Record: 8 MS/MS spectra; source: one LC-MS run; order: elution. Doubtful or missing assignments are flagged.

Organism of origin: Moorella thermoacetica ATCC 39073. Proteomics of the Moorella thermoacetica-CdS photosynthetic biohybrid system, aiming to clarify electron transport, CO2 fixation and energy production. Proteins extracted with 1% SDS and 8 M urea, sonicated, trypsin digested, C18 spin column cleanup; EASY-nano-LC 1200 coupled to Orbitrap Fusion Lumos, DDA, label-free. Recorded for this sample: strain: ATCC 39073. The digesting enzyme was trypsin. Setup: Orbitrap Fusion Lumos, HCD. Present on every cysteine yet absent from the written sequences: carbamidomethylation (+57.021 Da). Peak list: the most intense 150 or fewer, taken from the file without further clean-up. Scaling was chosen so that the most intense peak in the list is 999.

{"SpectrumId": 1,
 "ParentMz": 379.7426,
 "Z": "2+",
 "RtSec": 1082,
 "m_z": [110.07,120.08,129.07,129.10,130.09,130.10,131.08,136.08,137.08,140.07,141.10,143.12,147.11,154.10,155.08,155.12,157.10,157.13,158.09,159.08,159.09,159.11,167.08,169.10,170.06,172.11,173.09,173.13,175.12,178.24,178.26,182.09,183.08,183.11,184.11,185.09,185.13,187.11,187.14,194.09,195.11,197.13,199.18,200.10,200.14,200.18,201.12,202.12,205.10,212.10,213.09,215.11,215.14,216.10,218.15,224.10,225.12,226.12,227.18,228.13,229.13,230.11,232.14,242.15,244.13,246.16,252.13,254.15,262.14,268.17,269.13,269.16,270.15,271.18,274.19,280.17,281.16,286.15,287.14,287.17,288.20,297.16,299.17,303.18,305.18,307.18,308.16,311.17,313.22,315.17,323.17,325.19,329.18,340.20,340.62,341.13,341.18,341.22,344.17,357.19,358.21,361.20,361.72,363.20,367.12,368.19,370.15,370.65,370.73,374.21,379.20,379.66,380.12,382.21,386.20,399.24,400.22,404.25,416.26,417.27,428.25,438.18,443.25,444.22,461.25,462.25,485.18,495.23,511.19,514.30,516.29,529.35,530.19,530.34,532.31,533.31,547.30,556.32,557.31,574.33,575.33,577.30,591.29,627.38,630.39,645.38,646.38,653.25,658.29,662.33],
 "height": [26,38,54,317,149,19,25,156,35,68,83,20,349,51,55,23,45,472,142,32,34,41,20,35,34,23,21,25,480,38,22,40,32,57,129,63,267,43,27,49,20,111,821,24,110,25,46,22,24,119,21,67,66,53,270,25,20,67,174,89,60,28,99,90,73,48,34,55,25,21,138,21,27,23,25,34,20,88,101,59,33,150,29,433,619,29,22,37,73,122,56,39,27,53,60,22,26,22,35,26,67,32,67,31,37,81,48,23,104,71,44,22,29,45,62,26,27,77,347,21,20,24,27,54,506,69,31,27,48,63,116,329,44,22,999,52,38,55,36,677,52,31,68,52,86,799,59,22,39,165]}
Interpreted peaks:
mz,ion
147.11,y1
218.15,y2
305.18,y3
404.25,y4
532.31,y6
227.18,b2
129.10,y1-H2O
130.09,y1-NH3
200.14,y2-H2O
201.12,y2-NH3
287.17,y3-H2O
514.30,y6-H2O
627.38,y7-H2O
199.18,a2
226.12,GVS-H2O internal
228.13,AGV internal
242.15,LAG internal
244.13,GVS internal
315.17,AGVS internal
341.22,LAGV internal
200.18,a2 13C
533.31,y6 13C
Suggested sequence: ILAGVSAK
Conf.: good
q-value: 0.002 | Order not fixed by the main ion series: A3-G4

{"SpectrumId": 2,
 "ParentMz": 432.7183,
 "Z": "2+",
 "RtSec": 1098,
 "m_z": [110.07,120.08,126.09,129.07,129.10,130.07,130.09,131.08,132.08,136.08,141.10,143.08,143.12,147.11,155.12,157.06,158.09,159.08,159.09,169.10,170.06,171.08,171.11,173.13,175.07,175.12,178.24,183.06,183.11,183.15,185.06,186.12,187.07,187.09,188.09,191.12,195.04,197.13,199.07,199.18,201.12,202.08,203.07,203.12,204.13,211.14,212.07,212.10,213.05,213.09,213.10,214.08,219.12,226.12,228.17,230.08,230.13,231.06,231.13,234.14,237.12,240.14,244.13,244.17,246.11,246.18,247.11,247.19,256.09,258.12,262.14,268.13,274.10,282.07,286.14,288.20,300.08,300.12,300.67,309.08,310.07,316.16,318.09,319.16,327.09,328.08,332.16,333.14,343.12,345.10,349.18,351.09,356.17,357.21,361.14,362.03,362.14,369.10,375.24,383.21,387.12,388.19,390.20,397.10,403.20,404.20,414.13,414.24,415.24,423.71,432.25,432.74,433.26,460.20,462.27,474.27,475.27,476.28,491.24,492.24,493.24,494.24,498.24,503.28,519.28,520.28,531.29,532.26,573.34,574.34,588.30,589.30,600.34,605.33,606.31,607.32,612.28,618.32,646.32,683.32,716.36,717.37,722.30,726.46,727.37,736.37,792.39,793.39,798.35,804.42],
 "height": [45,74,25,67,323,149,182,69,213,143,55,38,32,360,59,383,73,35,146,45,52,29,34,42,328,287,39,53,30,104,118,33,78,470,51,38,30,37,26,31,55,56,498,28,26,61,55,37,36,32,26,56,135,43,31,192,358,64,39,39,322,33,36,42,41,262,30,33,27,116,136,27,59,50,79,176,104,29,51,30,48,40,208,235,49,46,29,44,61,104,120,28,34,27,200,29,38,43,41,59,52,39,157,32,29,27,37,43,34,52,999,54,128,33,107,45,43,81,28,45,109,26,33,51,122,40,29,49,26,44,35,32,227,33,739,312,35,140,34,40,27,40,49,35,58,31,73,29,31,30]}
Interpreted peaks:
mz,ion
147.11,y1
246.18,y2
519.28,y5
606.31,y6
792.39,y7
258.12,b2
129.10,y1-H2O
130.09,y1-NH3
228.17,y2-H2O
357.21,y3-H2O
588.30,y6-H2O
388.19,y7-NH3²⁺
230.13,a2
256.09,SGE-H2O internal
268.13,GEV-H2O internal
274.10,SGE internal
286.14,GEV internal
361.14,SSGE internal
159.09,imm W
231.13,a2 13C
247.19,y2 13C
362.14,SSGE internal 13C
520.28,y5 13C
589.30,y6-H2O 13C
607.32,y6 13C
793.39,y7 13C
Suggested sequence: AWSSGEVK selected as M+1
Conf.: fair
Another precursor seems to contribute: TYPIAGDK, charge 2, m/z 432.73; its peaks: y2 262.14, y3 319.16, y4 390.20, y5 503.28, y6 600.34

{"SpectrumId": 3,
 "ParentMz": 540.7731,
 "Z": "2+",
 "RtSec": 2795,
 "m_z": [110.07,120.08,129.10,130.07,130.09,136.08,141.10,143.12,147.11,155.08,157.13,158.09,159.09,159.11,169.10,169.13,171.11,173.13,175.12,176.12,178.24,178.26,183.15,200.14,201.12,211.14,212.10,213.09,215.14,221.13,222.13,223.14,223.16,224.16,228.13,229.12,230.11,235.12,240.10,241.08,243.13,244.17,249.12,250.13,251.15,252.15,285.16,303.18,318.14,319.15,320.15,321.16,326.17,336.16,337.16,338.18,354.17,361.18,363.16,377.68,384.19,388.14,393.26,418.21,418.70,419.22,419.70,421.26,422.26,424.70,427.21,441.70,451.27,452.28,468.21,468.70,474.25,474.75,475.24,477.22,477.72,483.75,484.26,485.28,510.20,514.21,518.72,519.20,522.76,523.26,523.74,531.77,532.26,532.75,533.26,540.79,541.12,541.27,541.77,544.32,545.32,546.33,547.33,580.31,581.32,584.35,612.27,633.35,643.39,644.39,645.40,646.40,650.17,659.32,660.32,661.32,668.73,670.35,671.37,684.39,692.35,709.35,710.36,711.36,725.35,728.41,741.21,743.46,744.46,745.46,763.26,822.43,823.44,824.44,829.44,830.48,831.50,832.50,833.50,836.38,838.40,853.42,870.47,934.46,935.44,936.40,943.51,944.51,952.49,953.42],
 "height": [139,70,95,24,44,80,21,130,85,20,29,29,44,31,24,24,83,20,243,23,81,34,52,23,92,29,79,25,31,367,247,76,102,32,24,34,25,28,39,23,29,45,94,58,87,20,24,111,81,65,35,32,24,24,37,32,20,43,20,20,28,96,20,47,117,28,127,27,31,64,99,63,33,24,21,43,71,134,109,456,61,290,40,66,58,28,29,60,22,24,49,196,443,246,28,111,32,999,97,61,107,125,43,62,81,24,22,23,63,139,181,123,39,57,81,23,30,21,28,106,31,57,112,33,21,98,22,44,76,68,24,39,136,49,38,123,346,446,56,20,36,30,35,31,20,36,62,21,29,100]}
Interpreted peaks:
mz,ion
175.12,y1
338.18,y2
451.27,y3
823.44,y6
952.49,y7
158.09,y1-NH3
240.10,b2-H2O
241.08,b2-NH3
249.12,b4-H2O²⁺
612.27,b5-H2O
725.35,b6-H2O
230.11,a2
531.77,precursor-H2O²⁺
532.26,precursor-NH3²⁺
136.08,imm Y
176.12,y1 13C
824.44,y6 13C
Suggested sequence: QETRDLYR
Conf.: tentative

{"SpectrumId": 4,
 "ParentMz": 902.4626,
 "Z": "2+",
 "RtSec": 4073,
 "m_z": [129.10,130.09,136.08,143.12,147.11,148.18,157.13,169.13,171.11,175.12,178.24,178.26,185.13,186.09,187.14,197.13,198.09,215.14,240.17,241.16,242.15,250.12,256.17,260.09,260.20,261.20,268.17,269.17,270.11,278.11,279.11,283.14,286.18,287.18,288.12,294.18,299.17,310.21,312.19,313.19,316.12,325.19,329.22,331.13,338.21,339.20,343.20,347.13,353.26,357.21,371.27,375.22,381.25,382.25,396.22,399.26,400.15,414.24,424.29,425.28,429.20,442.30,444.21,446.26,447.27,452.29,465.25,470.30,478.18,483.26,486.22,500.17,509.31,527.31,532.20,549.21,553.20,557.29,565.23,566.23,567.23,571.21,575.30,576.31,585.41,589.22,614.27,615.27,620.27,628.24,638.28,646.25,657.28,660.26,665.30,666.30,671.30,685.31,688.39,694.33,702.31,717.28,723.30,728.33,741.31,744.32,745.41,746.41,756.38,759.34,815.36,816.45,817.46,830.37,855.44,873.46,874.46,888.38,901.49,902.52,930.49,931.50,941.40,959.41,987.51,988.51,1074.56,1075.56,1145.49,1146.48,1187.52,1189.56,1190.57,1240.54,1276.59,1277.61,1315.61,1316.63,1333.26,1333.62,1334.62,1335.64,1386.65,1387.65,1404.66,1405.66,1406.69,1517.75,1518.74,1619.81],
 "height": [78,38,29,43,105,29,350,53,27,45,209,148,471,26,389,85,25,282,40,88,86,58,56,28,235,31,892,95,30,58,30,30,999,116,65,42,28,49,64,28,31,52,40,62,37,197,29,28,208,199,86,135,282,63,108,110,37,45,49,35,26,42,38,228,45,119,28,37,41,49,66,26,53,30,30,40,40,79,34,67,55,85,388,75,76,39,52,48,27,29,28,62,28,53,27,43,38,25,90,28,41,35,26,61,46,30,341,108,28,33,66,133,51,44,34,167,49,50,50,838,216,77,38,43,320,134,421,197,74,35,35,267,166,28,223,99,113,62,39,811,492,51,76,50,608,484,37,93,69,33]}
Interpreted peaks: no ion series assigned
Suggested sequence: no confident match
Some peaks fit a peptide that may have been co-isolated: ALTIAGSDSGGGAGIEADLK, charge 2, m/z 901.96; its peaks: y1 147.11, b2 185.13, y2 260.20, b3 286.18, y3 375.22, b4 399.26, y4 446.26, b5 470.30, y5 575.30, y6 688.39, y7 745.41, y8 816.45, y10 930.49, y11 987.51, y13 1189.56, y15 1333.62, y16 1404.66, y17 1517.75

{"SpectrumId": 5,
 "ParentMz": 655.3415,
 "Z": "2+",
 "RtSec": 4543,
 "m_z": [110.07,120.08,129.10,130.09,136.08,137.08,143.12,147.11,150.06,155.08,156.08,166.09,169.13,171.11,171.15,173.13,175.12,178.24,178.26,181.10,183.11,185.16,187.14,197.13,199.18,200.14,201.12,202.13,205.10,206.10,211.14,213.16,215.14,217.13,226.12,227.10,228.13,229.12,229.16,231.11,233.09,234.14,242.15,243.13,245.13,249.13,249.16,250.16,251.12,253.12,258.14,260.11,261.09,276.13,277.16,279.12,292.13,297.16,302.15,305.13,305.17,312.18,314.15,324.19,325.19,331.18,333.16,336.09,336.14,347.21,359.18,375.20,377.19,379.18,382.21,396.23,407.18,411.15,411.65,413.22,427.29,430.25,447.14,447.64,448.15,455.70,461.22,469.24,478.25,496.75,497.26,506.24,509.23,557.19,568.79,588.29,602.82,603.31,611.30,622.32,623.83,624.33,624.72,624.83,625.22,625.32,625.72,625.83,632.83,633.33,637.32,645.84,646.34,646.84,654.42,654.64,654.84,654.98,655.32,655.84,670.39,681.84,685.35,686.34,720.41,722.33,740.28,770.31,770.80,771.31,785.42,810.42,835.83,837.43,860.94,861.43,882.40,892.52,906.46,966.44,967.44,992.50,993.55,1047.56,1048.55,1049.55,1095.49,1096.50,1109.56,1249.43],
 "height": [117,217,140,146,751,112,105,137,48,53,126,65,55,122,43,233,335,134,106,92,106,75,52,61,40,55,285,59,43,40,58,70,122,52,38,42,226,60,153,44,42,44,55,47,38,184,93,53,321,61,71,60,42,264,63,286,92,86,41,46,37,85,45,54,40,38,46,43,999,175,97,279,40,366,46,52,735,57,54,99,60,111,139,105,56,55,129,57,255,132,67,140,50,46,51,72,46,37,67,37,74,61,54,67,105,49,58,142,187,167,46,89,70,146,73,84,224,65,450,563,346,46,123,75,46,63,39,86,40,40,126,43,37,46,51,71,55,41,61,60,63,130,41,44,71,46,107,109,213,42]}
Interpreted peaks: no ion series assigned
Suggested sequence: no peptide assigned

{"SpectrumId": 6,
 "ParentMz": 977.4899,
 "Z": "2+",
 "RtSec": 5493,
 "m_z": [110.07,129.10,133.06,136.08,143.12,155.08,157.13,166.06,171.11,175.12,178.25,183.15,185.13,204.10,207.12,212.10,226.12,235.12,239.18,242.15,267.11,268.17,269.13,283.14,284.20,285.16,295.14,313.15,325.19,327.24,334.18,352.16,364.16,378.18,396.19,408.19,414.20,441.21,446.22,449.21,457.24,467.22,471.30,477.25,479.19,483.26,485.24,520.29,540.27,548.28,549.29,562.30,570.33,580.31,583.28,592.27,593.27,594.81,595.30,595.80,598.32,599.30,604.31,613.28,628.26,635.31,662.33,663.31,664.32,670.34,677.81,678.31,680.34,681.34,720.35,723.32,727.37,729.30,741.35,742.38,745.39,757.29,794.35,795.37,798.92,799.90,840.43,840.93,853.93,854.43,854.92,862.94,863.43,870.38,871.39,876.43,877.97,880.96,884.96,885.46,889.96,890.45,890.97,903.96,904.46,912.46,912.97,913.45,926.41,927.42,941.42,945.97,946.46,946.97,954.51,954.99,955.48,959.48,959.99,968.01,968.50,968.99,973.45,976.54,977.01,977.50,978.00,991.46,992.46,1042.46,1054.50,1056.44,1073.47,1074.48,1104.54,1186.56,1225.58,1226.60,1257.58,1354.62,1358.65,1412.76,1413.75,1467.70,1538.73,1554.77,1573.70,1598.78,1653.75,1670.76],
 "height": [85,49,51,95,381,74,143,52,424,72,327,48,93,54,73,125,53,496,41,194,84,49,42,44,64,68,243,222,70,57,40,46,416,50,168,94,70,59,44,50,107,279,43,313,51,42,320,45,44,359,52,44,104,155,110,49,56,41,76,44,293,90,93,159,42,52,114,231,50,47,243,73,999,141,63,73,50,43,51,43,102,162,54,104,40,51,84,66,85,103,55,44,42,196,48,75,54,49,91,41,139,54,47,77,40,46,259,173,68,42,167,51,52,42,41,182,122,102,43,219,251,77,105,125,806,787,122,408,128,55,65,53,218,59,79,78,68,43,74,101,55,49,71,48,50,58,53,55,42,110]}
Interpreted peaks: no ion series assigned
Suggested sequence: no reliable match

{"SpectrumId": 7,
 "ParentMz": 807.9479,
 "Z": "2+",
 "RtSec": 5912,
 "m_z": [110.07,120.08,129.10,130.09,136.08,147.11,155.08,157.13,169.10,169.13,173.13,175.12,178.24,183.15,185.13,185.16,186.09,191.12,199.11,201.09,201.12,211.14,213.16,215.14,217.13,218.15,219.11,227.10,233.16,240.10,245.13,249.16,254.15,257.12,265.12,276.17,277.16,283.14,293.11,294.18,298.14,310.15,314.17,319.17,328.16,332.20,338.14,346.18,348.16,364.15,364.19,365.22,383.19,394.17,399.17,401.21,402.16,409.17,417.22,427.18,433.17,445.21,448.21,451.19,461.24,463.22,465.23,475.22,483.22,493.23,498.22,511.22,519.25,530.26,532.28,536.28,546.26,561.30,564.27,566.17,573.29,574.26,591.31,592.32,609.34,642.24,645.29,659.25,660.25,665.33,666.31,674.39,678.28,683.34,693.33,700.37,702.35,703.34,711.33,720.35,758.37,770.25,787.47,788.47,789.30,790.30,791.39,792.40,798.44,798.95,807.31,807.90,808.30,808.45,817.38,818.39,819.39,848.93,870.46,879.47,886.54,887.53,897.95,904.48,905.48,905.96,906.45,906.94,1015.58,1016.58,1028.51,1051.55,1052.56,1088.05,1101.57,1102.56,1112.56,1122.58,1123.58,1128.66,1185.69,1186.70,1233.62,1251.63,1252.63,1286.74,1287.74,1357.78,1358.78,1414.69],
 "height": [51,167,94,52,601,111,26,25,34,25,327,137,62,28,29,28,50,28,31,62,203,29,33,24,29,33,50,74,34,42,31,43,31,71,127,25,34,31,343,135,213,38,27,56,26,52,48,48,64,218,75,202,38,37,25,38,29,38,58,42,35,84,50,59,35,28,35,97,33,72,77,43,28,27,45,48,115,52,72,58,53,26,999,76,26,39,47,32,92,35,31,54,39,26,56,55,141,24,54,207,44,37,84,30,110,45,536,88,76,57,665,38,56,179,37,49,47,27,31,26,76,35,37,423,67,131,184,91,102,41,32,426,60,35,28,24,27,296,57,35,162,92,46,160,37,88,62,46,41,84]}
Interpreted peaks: no ion series assigned
Suggested sequence: unidentified
Some peaks fit a peptide that may have been co-isolated: SLYEAFIAEPEAFK, charge 2, m/z 807.91; its peaks: y1 147.11, b2 201.12, y2 294.18, b3 364.19, y3 365.22, b4 493.23, b5 564.27, y5 591.31, b6 711.33, y6 720.35, y7 791.39, y8 904.48, y9 1051.55, y10 1122.58, y11 1251.63, y12 1414.69

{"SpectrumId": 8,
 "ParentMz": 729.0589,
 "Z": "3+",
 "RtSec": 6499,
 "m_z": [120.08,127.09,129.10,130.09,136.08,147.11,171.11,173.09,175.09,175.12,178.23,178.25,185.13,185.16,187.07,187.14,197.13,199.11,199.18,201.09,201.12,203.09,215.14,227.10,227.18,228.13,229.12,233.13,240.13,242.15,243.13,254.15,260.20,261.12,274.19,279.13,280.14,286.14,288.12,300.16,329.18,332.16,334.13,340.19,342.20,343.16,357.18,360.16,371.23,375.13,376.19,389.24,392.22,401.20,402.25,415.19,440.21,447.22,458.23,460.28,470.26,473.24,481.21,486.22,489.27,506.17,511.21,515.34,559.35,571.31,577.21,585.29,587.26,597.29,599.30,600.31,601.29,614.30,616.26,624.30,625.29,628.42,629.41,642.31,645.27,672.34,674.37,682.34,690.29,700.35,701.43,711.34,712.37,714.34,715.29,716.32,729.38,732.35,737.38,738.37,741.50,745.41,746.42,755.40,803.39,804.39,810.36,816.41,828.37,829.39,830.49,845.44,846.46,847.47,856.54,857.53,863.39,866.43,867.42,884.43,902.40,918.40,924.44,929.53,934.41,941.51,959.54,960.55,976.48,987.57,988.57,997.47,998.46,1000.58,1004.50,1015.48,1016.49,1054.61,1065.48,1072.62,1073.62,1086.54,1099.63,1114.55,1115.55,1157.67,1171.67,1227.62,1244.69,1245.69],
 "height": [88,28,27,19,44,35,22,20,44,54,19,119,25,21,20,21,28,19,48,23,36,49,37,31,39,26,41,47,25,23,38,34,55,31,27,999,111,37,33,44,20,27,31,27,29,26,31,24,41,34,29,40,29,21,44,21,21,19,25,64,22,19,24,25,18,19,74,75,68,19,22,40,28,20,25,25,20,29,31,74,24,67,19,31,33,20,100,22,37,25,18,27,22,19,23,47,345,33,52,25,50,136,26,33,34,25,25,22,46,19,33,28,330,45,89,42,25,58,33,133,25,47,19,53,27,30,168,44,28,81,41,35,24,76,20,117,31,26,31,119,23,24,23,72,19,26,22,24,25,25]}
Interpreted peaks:
mz,ion
175.12,y1
274.19,y2
402.25,y3
515.34,y4
628.42,y5
741.50,y6
856.54,y7
987.57,y8
1157.67,y10
1244.69,y11
715.29,b6
828.37,b7
810.36,b7-H2O
924.44,b8-NH3
857.53,y7 13C
988.57,y8 13C
1245.69,y11 13C
Suggested sequence: QQVDDELLSGLMDLILQVR
Conf.: good
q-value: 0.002 | Order not fixed by the main ion series: Q1-E6, G10-L11
Another precursor seems to contribute: ESAAVAVESGLIVGR, charge 2, m/z 729.40; its peaks: b3 288.12, b5 458.23, y7 701.43, y10 1000.58